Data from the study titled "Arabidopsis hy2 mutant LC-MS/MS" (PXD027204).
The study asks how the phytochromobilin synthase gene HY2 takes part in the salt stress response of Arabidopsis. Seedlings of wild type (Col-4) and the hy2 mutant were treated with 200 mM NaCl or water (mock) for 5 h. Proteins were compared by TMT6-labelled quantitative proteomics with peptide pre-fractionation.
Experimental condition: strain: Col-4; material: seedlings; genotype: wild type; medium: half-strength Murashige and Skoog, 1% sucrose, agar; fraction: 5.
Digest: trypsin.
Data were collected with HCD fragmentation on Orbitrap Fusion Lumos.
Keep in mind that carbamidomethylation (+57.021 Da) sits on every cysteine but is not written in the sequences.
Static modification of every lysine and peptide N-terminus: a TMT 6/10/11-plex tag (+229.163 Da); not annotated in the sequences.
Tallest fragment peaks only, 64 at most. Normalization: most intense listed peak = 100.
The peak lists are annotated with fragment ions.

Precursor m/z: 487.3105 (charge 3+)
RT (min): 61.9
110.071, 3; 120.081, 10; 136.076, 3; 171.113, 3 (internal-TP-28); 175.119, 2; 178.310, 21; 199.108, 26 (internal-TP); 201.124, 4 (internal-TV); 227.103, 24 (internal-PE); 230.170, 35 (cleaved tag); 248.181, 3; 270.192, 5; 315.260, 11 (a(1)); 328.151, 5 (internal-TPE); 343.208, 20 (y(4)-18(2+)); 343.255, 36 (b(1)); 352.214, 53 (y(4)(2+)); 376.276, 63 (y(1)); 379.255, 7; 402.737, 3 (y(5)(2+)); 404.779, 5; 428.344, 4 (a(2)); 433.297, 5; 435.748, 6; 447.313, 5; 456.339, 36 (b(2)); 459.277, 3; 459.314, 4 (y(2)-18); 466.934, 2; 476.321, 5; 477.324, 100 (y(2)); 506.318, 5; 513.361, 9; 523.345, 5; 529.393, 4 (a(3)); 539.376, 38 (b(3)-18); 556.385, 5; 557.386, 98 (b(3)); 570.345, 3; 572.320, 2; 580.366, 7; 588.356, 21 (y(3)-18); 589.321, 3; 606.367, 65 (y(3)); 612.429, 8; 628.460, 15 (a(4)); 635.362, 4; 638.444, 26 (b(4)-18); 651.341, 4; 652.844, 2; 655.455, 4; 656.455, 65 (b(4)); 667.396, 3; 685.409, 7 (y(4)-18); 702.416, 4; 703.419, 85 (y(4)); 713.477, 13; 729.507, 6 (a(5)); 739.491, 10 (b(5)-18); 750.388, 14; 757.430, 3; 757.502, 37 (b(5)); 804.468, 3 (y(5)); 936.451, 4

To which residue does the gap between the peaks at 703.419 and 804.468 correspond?
Peak-to-peak difference 101.049; matches threonine (T), residue mass 101.048.

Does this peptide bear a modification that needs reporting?
No, there is none to report.

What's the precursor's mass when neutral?
Applying (m/z − 1.00728) × 3 yields 1458.910 Da.

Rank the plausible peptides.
{"LITVTPETK": "very high"}

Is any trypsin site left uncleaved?
The peptide contains none.

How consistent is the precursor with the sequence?
The calculated m/z equals 487.3094; accordingly, the error equals +2.3 ppm.